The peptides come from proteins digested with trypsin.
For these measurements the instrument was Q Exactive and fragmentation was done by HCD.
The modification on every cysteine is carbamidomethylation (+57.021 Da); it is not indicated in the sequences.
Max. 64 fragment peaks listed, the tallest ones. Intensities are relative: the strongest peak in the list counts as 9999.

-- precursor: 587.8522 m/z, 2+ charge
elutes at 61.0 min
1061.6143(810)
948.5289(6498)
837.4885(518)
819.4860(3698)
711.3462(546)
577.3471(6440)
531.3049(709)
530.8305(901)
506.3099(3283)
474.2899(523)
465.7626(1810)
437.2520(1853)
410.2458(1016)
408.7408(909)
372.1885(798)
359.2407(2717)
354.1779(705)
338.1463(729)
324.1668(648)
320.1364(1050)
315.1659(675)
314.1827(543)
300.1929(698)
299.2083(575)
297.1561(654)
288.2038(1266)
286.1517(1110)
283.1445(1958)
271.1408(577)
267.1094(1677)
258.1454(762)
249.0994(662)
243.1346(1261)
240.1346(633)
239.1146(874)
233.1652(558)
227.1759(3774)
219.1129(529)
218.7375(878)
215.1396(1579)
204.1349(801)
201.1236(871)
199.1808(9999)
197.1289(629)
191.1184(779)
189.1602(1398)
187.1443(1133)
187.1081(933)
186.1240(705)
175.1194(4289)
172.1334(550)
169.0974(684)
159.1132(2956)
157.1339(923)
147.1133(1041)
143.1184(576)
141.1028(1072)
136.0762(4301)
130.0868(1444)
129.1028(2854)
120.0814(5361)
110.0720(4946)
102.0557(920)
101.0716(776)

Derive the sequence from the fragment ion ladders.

Precursor m/z = 587.8522, charge = 2+, neutral mass = 1173.690 Da.

Here is the y series, read from the C-terminus and starting from water plus a proton (19.018):
y1 175.1194: +156.1016 = R
y2 288.2038: +113.0844 = L/I
y3 359.2407: +71.0369 = A
y4 506.3099: +147.0692 = F
y5 577.3471: +71.0372 = A
y 819.4860: +242.1389 = a gap (could be E + L/I, or K + N, in either order)
y 948.5289: +129.0429 = E
y 1061.6143: +113.0854 = L/I
Intact peptide (MH+) less the final y ion: 113.08 = L/I

Together the steps give LLE[gap 242.1389]AFALR, with each open stretch written as its mass. Each L may be isoleucine.

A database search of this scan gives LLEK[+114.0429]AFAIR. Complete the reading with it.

- K[+114.0429]: calculated 242.138, observed 242.1389
Whole peptide: calculated 1173.687 Da, measured 1173.690.

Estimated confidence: 99%
Peak labels: 102.06: imm. E, 120.08: imm. F, 175.12: y1, 191.12: int. AF-CO, 199.18: a2, 215.14: int. LE-CO, 219.11: int. AF, 227.18: b2, 243.13: int. LE, 288.20: y2, 314.18: int. K[+114.0429]A, 354.18: int. EK[+114.0429]-H2O, 359.24: y3, 372.19: int. EK[+114.0429], 410.25: y6²⁺, 465.76: y7-H2O²⁺, 506.31: y4, 531.30: y8²⁺, 577.35: y5, 819.49: y6, 948.53: y7, 1061.61: y8